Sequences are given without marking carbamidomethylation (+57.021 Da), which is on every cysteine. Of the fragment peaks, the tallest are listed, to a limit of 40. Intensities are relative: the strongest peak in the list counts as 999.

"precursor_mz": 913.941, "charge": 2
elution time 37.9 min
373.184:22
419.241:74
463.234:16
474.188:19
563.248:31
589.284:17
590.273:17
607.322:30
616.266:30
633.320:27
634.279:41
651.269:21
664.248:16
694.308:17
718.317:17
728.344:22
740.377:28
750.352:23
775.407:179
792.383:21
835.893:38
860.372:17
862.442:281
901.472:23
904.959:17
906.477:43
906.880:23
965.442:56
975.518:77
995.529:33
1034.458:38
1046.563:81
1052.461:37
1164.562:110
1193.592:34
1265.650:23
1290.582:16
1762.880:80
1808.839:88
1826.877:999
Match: VGSFGDAM[Oxidation]ALSPASTPFR (confidence 99%)
Mods: oxidation on M8 | Calculated monoisotopic mass: 1825.8669 Da | Matched intensity: 74% | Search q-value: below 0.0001 | Source protein: Glutamine-dependent NAD(+) synthetase (nadE, A0A0H3CE54) | Species: Caulobacter vibrioides
Fragment matches: 373.184 [b4-H2O], 419.241 [y3], 563.248 [b6], 607.322 [y5], 616.266 [b7-H2O], 634.279 [b7], 775.407 [y7], 792.383 [y15²⁺], 835.893 [y16²⁺], 862.442 [y8], 965.442 [b10], 975.518 [y9], 1034.458 [b11-H2O], 1046.563 [y10], 1052.461 [b11], 1193.592 [y11], 1826.877 [p]

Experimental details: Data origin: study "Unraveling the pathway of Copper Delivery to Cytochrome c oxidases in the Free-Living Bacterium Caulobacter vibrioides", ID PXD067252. Biological source: Caulobacter vibrioides NA1000. The sample: strain: NA1000; material: whole cells. The protein sample was treated with trypsin for digestion. Measured on timsTOF Pro.